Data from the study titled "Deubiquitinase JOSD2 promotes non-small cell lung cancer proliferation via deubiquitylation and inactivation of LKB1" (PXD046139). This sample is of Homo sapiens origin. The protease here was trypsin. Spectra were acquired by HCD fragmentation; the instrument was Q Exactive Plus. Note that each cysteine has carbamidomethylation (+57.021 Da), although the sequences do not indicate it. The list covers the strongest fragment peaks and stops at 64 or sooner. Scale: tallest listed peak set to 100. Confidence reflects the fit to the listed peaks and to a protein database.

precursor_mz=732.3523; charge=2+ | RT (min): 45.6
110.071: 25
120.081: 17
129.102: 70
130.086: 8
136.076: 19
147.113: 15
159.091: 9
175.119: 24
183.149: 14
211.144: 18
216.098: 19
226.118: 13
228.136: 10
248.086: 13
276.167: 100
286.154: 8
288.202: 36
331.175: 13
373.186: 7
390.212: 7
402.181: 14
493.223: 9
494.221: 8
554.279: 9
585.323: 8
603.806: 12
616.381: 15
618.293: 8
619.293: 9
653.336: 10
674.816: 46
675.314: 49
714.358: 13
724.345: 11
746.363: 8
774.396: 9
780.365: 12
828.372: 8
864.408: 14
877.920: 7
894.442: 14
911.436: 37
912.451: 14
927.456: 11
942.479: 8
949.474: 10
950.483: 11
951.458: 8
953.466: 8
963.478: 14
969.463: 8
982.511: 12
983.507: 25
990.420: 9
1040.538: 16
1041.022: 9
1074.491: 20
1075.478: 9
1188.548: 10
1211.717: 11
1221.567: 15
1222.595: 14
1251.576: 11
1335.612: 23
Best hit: KNFYFLEMN[+0.9840]TR (prob. 95%)
PTMs: deamidation on N9
Precursor mass error: -1.0 ppm
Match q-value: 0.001
From protein: Propionyl-CoA carboxylase alpha chain, mitochondrial (PCCA, P05165)
Residues: 343-353
Organism: Homo sapiens
Order taken from the database: F5-E7, M8-N9
Labelled peaks:
imm. F	120.081
imm. Y	136.076
y(1)	175.119
b(2)-NH3	226.118
y(2)	276.167
b(3)-NH3	373.186
b(3)	390.212
y(6)-H2O	746.363
y(7)	911.436
b(7)	942.479
y(8)	1074.491
b(9)	1188.548
y(9)	1221.567
y(10)	1335.612